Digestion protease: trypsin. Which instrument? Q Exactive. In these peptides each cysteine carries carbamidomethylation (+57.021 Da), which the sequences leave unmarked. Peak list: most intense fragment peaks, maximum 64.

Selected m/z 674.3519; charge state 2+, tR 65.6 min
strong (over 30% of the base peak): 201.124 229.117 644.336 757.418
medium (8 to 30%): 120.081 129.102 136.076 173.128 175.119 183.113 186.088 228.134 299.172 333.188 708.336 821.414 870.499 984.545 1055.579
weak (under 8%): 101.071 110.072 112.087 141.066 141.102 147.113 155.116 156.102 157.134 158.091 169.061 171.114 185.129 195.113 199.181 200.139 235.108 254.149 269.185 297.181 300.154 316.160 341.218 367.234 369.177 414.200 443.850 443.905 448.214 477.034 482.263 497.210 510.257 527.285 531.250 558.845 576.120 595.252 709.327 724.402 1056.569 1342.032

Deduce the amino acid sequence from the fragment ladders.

The neutral mass of the precursor (m/z 674.3519, 2+) is 1346.689 Da.

Stepping through the y ions from the C-terminus, beginning from water plus a proton (19.018):
y1 175.119: +156.101 = R
y3 333.188: +158.069 = possibly A + S, or G + T
y4 448.214: +115.026 = D
y5 595.252: +147.038 = M(+15.99)
y6 708.336: +113.084 = L/I
y7 821.414: +113.078 = L/I
Going from the last y ion to the whole peptide (MH+): 526.28 = residues left unassigned

b ions in order from the N-terminus, measured from a proton (1.007):
b2 229.117: +228.110 = possibly D + L/I, or E + V, or M + P
b3 300.154: +71.037 = A
b4 414.200: +114.046 = N
b5 527.285: +113.085 = L/I

Sequence with mass gaps: {228.110}ANLLLM(ox)D{158.069}R. I and L are not distinguished.

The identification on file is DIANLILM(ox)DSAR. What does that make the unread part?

Gap 228.110 -> DI (228.111)
Gap 158.069 -> SA (158.069)
Peptide mass: 1346.686 Da (calculated).

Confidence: 0.99
Matched peaks: 112.09 = imm. R-NH3 | 157.13 = int(IA-CO) | 158.09 = y1-NH3 | 175.12 = y1 | 185.13 = int(IA) | 186.09 = int(AN) | 200.14 = int(NL-CO) | 201.12 = a2 | 228.13 = int(NL) | 229.12 = b2 | 299.17 = int(IAN) | 300.15 = b3 | 316.16 = y3-NH3 | 333.19 = y3 | 341.22 = int(NLI) | 414.20 = b4 | 448.21 = y4 | 510.26 = b5-NH3 | 527.29 = b5 | 531.25 = y5-CH4SO | 595.25 = y5 | 644.34 = y6-CH4SO | 708.34 = y6 | 757.42 = y7-CH4SO | 821.41 = y7 | 870.50 = y8-CH4SO | 984.55 = y9-CH4SO | 1055.58 = y10-CH4SO